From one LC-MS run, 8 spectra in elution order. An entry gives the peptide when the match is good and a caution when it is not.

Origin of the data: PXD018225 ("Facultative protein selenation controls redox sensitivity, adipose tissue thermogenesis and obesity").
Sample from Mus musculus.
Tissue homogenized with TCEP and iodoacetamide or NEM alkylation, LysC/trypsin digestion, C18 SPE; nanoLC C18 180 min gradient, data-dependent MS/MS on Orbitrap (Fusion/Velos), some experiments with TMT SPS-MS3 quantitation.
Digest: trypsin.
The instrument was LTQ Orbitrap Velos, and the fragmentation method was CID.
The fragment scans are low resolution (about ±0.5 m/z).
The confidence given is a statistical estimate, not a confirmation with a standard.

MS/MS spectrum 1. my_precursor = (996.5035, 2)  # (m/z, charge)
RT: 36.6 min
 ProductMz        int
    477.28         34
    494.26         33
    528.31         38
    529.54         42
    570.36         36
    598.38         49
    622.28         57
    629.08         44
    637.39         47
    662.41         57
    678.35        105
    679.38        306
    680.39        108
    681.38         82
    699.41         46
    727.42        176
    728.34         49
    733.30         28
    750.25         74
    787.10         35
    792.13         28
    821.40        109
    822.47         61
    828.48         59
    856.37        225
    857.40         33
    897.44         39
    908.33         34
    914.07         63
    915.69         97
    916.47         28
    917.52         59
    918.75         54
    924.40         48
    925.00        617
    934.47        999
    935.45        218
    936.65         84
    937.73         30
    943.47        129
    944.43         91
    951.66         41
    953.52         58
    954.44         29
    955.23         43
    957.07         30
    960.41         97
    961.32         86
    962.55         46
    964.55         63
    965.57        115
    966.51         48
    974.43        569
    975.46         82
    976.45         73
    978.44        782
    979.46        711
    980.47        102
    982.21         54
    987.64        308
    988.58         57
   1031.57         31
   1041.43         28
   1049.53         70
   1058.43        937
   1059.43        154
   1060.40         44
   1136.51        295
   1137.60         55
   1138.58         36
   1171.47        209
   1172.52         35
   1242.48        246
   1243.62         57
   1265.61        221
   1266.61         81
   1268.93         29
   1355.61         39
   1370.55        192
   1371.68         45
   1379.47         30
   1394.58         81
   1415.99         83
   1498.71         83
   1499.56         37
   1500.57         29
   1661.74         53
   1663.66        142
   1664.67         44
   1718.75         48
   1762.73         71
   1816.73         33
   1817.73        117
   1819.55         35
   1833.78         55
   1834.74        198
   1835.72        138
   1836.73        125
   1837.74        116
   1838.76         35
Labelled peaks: y4 at 494.26, y5 at 622.28, y6 at 750.25, y7 at 821.40, y8 at 934.47, y9 at 1049.53, y10 at 1136.51, y11 at 1265.61, y12 at 1394.58, y15 at 1663.66, b4 at 598.38, b5 at 727.42, b6 at 856.37, b7 at 943.47, b8 at 1058.43, b9 at 1171.47, b10 at 1242.48, b11 at 1370.55, b12 at 1498.71, b13 at 1661.74, b14 at 1718.75, b15 at 1817.73, y4-NH3 at 477.28, y6-NH3 at 733.30, y8-NH3 at 917.52, y9-H2O at 1031.57, a4 at 570.36, a5 at 699.41, a6 at 828.48, precursor-H2O++ at 987.64, b5 isotope at 728.34, y7 isotope at 822.47, b6 isotope at 857.40, y8 isotope at 935.45, b7 isotope at 944.43, b8 isotope at 1059.43, y10 isotope at 1137.60, b9 isotope at 1172.52, b10 isotope at 1243.62, y11 isotope at 1266.61, b11 isotope at 1371.68, b12 isotope at 1499.56, y15 isotope at 1664.67
Best hit: [TMT6plex]-VD[Dehydrated]ATEESDLAQQYGVR (50%); alternatively [TMT6plex]-VDAT[Dehydrated]EESDLAQQYGVR (35%); alternatively something else (15%)
The fragments leave the site open.

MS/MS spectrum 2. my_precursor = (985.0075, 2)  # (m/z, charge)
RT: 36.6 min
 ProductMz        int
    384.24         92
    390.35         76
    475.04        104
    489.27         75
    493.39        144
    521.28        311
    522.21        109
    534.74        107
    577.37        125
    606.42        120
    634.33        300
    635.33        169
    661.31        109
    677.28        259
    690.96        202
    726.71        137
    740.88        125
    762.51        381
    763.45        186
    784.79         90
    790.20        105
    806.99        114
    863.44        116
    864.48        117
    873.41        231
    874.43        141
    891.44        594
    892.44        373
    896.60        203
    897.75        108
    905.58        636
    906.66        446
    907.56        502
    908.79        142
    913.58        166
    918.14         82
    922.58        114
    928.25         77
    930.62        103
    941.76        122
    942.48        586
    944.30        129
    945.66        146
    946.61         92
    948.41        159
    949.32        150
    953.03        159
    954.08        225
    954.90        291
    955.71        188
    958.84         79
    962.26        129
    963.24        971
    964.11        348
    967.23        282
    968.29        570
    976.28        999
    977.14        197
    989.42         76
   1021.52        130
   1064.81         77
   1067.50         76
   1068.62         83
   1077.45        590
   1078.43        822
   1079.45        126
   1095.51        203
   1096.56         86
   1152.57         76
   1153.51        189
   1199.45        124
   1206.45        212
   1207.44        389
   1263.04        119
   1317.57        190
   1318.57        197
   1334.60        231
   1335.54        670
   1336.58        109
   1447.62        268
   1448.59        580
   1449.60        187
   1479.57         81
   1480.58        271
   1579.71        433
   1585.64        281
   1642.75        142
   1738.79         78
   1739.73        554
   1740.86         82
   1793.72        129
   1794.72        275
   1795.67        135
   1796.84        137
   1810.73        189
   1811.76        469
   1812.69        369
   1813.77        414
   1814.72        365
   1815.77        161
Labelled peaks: y3 at 390.35, y4 at 489.27, y7 at 873.41, y9 at 1077.45, y10 at 1206.45, y11 at 1335.54, y12 at 1448.59, y13 at 1585.64, y14 at 1642.75, b2 at 384.24, b3 at 521.28, b4 at 634.33, b9 at 1153.51, b9++ at 577.37, b11 at 1480.58, b12 at 1579.71, b14 at 1794.72, y11-H2O at 1317.57, y11-NH3 at 1318.57, a3 at 493.39, a4 at 606.42, a6 at 864.48, precursor-H2O++ at 976.28, b3 isotope at 522.21, y11 isotope at 1336.58, y12 isotope at 1449.60, b14 isotope at 1795.67
Best hit: [TMT6plex]-PGHLQ[Deamidated]EGFGC[Nethylmaleimide]VVTNR (45%); alternatively [TMT6plex]-PGHLQEGFGC[Nethylmaleimide]VVTNR with an M+1 precursor (35%); alternatively [TMT6plex]-PGHLQEGFGC[Nethylmaleimide]VVTN[Deamidated]R (5%)
A deamidated peptide is hard to tell from a heavier isotope of the unmodified one.

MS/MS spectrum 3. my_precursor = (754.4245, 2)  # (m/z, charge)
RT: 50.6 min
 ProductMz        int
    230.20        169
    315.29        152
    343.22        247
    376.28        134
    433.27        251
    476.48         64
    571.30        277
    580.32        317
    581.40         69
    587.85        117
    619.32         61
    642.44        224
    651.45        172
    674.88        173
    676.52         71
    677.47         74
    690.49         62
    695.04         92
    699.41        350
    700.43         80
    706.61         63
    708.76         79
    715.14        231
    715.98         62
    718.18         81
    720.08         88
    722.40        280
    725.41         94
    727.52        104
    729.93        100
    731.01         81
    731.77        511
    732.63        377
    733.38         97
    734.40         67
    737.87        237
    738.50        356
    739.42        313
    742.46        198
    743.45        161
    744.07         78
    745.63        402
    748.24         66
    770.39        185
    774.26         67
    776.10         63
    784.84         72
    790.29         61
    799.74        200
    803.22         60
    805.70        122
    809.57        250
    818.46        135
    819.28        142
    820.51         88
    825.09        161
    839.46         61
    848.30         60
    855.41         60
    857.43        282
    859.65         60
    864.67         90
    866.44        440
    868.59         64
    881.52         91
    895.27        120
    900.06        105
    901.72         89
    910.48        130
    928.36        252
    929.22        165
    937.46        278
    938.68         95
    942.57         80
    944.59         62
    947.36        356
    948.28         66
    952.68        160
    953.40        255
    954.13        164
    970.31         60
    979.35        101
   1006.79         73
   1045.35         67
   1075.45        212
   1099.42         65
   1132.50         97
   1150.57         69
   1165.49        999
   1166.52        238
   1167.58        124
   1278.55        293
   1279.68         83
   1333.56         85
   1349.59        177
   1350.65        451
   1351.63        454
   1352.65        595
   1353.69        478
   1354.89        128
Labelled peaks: y1 at 376.28, y2 at 433.27, y3 at 580.32, y4 at 651.45, y5 at 738.50, y6 at 809.57, y7 at 866.44, y8 at 937.46, y9 at 1165.49, b1 at 343.22, b2 at 571.30, b3 at 642.44, b4 at 699.41, b5 at 770.39, b6 at 857.43, b7 at 928.36, b8 at 1075.45, b9 at 1132.50, b6-H2O at 839.46, b7-H2O at 910.48, a1 at 315.29, precursor-H2O++ at 745.63, y3 isotope at 581.40, b4 isotope at 700.43, b7 isotope at 929.22, y9 isotope at 1166.52
Best hit: [TMT6plex]-IC[Nethylmaleimide]AGASAFGK[TMT6plex] (99%)

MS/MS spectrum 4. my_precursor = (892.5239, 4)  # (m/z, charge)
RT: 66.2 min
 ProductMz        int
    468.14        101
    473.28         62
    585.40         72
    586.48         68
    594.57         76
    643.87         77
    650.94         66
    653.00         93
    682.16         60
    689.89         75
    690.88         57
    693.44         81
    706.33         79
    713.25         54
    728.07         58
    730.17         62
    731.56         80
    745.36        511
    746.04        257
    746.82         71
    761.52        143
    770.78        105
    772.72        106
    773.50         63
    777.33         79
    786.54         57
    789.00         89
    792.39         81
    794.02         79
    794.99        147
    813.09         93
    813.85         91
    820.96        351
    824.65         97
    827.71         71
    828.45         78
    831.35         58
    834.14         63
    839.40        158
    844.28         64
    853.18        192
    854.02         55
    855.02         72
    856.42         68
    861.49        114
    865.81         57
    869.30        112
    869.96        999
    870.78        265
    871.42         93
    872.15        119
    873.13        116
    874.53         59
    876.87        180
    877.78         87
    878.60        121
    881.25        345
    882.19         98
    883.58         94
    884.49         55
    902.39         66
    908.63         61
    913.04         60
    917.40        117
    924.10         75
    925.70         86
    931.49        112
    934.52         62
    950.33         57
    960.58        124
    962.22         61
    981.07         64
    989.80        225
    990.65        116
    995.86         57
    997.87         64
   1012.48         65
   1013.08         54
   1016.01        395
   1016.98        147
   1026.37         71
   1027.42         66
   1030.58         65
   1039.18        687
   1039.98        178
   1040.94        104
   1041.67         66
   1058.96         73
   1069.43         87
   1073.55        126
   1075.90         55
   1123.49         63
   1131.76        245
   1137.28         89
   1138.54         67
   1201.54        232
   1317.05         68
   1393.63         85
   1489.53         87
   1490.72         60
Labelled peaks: y2 at 473.28, y9++ at 789.00, y10++ at 824.65, y11++ at 853.18, y14++ at 1039.18, y14+++ at 693.44, y16++ at 1131.76, b4 at 934.52, b4++ at 468.14, b8++ at 653.00, b10++ at 745.36, b13++ at 931.49, y5-NH3 at 1041.67
Best hit: [TMT6plex]-K[TMT6plex]ALYPSSVGQPFQGAYLEINK[TMT6plex]NPK[TMT6plex] with an M+1 precursor (98%)

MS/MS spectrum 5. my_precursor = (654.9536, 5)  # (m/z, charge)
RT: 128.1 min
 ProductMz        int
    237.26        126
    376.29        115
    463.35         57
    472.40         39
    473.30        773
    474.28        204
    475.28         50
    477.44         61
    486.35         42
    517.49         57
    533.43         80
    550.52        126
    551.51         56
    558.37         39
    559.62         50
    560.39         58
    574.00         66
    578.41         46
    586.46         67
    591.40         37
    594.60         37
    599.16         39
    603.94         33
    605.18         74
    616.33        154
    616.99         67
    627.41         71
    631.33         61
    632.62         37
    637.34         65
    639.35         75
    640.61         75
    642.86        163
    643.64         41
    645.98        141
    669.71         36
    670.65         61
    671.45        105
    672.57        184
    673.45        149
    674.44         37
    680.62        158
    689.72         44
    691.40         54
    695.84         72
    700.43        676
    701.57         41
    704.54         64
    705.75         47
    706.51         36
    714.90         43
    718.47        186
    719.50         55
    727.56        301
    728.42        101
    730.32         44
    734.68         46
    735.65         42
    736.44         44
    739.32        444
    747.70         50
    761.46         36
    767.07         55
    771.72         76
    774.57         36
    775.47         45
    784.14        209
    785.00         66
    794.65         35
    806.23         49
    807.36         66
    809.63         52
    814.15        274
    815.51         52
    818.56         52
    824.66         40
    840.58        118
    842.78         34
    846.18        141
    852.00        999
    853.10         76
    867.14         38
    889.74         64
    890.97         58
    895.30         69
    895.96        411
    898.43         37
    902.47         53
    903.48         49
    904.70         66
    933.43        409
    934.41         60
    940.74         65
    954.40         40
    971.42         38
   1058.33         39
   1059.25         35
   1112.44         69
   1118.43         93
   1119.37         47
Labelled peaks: y1 at 376.29, y2 at 473.30, y2++ at 237.26, y3 at 586.46, y15+++ at 642.86, y16+++ at 680.62, y17+++ at 718.47, b3 at 700.43, b4 at 815.51, b5 at 902.47, b7 at 1118.43, b8++ at 616.33, y2 isotope at 474.28, b3 isotope at 701.57, b7 isotope at 1119.37
Best hit: [TMT6plex]-IC[Nethylmaleimide]EDSSELLDSDALNRPLNIMIPK[TMT6plex] with an M+1 precursor (98%)

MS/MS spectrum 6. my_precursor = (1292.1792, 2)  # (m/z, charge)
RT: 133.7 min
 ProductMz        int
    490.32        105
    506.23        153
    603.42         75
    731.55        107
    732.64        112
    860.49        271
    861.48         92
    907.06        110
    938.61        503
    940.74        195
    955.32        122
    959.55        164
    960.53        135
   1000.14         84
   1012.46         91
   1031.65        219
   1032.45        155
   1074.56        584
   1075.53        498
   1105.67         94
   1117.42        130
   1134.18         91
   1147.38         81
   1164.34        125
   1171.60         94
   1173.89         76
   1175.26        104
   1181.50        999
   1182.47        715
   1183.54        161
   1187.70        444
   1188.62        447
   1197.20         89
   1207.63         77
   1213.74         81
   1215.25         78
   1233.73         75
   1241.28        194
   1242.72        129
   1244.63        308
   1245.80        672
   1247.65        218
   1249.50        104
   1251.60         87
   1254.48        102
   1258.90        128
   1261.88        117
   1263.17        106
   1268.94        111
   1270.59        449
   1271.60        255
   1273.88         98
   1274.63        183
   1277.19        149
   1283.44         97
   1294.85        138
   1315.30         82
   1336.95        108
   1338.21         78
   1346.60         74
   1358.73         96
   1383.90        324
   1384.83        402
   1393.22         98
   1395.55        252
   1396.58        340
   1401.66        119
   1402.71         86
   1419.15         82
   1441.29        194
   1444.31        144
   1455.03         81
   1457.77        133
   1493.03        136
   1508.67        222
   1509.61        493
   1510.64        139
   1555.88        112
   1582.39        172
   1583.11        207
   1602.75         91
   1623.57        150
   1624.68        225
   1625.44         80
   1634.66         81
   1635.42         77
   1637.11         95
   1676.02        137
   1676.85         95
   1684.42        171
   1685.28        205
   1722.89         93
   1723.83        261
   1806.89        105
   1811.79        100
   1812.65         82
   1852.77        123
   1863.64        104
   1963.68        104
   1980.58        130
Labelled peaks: y7 at 955.32, y9 at 1181.50, y11 at 1395.55, y12 at 1508.67, y14 at 1722.89, b2 at 490.32, b3 at 603.42, b4 at 731.55, b5 at 860.49, b6 at 959.55, b7 at 1074.56, b8 at 1187.70, b10 at 1401.66, b13-H2O at 1723.83, b5 isotope at 861.48, b7 isotope at 1075.53, y9 isotope at 1182.47, b10 isotope at 1402.71
Best hit: [TMT6plex]-FILQEVDITLPENSTWYER with an M+1 precursor (99%)

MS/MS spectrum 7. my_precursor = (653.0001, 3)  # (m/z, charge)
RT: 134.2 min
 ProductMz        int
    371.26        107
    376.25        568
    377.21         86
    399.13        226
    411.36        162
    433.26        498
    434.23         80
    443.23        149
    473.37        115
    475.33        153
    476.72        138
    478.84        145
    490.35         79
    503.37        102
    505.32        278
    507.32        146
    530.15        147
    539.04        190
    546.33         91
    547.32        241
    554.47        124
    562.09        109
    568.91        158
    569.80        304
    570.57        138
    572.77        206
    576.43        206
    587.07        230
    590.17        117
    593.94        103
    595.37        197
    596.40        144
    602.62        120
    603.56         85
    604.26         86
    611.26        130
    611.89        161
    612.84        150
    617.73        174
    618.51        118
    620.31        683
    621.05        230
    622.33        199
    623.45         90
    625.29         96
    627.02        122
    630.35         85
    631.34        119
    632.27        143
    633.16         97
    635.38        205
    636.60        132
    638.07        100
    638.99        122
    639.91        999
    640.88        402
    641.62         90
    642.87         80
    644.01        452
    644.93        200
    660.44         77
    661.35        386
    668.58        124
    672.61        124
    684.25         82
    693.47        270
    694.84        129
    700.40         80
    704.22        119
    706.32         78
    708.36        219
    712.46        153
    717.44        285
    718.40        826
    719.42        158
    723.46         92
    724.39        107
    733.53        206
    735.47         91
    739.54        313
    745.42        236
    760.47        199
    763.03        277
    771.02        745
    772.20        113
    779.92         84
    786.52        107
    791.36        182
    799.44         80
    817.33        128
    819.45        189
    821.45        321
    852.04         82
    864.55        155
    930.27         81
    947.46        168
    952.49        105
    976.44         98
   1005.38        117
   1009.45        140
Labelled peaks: y1 at 376.25, y2 at 433.26, y3 at 661.35, y4 at 718.40, y5 at 819.45, y7 at 1005.38, y7++ at 503.37, y8++ at 568.91, y9++ at 625.29, y12++ at 779.92, b3 at 399.13, b5 at 595.37, b6 at 708.36, b7 at 821.45, b7++ at 411.36, b8 at 952.49, b8++ at 476.72, b9 at 1009.45, b9++ at 505.32, b10++ at 569.80, b11++ at 620.31, b13++ at 763.03, b14++ at 791.36, b12-H2O++ at 639.91, y1 isotope at 377.21, y2 isotope at 434.23, y4 isotope at 719.42
Best hit: C[Nethylmaleimide]GIPVIIMGETGC[Nethylmaleimide]GK[TMT6plex] (99%)

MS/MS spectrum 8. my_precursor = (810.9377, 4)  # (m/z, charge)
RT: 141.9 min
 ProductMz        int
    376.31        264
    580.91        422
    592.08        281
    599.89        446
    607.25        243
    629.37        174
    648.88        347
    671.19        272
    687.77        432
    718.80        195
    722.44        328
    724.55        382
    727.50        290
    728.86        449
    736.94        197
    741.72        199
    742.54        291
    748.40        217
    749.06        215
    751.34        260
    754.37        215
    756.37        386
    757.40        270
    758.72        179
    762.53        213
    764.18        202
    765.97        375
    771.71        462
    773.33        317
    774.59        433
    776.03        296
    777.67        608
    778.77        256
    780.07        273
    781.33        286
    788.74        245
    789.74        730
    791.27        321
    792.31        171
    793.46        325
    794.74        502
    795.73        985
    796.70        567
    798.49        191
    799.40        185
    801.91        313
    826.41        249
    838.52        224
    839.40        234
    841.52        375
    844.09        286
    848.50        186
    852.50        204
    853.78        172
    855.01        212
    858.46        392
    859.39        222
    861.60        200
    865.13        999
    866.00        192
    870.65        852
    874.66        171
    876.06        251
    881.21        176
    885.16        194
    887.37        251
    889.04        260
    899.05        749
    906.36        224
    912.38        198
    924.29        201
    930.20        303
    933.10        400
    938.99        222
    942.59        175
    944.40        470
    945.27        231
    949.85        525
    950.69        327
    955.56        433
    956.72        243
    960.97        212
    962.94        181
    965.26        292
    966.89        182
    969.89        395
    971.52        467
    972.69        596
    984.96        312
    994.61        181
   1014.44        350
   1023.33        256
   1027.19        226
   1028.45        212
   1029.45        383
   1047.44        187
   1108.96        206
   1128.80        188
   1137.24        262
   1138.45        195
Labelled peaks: y1 at 376.31, y12++ at 793.46, y14++ at 870.65, y14+++ at 580.91, y15++ at 899.05, y15+++ at 599.89, y16++ at 972.69, y17++ at 1029.45, b6 at 858.46, b7 at 955.56, b15++ at 949.85, b16++ at 1014.44, y16+++ or b9++ at 648.88, b6 isotope at 859.39, b7 isotope at 956.72
Best hit: [TMT6plex]-LLPASFPC[Nethylmaleimide]IFGPGEDQPLSPEASRK[TMT6plex] with an M+1 precursor (99%)